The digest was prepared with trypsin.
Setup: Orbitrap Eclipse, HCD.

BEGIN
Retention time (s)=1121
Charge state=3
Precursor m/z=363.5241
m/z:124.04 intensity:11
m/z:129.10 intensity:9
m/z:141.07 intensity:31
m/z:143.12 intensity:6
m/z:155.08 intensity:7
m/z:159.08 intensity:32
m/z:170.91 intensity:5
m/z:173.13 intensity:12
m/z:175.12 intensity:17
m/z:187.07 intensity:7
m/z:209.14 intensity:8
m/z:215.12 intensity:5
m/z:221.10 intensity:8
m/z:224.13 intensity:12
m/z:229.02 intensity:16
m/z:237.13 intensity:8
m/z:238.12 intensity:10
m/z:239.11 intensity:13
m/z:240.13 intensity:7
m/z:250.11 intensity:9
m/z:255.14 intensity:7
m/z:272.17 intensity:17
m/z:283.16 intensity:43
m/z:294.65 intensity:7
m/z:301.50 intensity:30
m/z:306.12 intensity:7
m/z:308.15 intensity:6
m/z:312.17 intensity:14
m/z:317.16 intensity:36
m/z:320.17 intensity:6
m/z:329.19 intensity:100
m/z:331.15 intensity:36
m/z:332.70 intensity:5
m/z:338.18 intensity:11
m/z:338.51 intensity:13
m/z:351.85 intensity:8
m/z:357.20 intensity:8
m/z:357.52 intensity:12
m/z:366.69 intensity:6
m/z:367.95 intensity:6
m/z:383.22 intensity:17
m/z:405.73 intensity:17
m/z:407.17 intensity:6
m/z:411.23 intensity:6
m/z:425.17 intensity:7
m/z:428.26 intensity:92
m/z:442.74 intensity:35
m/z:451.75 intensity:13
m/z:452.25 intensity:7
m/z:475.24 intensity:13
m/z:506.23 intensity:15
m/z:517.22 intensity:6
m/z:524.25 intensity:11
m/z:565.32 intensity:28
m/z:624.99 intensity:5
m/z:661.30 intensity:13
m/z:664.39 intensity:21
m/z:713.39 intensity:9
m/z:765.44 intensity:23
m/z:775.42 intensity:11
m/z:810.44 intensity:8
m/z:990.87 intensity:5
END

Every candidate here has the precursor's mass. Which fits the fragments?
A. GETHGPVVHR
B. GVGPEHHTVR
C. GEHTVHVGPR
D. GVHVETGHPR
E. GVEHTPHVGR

Best fit: C
Per candidate, the matched b and y ions number 6 for A, 1 for B, 16 for C, 3 for D and 4 for E.

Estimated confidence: 99%
Peak labels: {"internal-GP": 155.08, "a2": 159.08, "y1": 175.12, "b2": 187.07, "internal-VH-CO": 209.14, "internal-HT-H2O": 221.10, "internal-VH": 237.13, "internal-HT": 239.11, "y2-NH3": 255.14, "y2": 272.17, "y5^2": 283.16, "y8^3": 301.50, "b3-H2O": 306.12, "y3-NH3": 312.17, "internal-HTV-H2O": 320.17, "y3": 329.19, "b6^2": 331.15, "y6^2": 332.70, "internal-HTV": 338.18, "precursor-H2O^3": 357.52, "y7^2": 383.22, "b4-H2O": 407.17, "y4-NH3": 411.23, "b4": 425.17, "y4": 428.26, "y8-H2O^2": 442.74, "y8^2": 451.75, "internal-HTVH": 475.24, "b5-H2O": 506.23, "b5": 524.25, "y5": 565.32, "b6": 661.30, "y6": 664.39, "y7": 765.44}